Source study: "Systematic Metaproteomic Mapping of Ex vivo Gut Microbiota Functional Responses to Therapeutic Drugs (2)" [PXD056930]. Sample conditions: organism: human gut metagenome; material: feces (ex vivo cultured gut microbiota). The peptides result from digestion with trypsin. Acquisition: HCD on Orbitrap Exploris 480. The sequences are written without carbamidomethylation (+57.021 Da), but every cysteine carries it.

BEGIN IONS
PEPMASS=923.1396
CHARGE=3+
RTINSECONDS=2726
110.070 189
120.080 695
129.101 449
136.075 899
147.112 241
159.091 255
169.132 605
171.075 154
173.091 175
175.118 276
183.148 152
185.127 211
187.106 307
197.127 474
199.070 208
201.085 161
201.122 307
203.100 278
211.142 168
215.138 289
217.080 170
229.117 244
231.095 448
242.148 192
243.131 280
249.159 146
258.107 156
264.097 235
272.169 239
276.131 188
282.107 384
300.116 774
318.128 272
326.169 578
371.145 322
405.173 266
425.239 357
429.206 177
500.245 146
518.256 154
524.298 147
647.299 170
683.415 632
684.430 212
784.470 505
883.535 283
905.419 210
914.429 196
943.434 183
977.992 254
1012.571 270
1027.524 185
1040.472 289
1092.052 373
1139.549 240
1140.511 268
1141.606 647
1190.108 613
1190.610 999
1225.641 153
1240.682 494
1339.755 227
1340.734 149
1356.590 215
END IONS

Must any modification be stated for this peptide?
None.

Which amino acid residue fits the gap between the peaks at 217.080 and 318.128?
gap=101.048; residue=threonine (T); residue mass=101.048

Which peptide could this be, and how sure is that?
1) ESTAPVEVVEEEEVVEEVTPVSKPR (0.99)

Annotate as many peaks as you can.
175.118 is y1+ | 199.070 is b2-H2O+ | 217.080 is b2+ | 272.169 is y2+ | 300.116 is b3-H2O+ | 318.128 is b3+ | 326.169 is int(PVE) | 425.239 is int(PVEV) | 683.415 is y6+ | 784.470 is y7+ | 883.535 is y8+ | 977.992 is y17++ | 1012.571 is y9+ | 1027.524 is y18++ | 1092.052 is y19++ | 1141.606 is y10+ | 1190.108 is y21++ | 1190.610 is y21++ isotope | 1225.641 is y22++ | 1240.682 is y11+ | 1339.755 is y12+

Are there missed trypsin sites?
Zero.

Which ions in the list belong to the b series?
b2 and b3.

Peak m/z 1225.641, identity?
The ion y22++ accounts for m/z 1225.641: the last 22 residues (APVEVVEEEEVVEEVTPVSKPR), charge 2+.

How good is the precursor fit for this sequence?
Against the calculated m/z of 923.1343, the error is +5.7 ppm.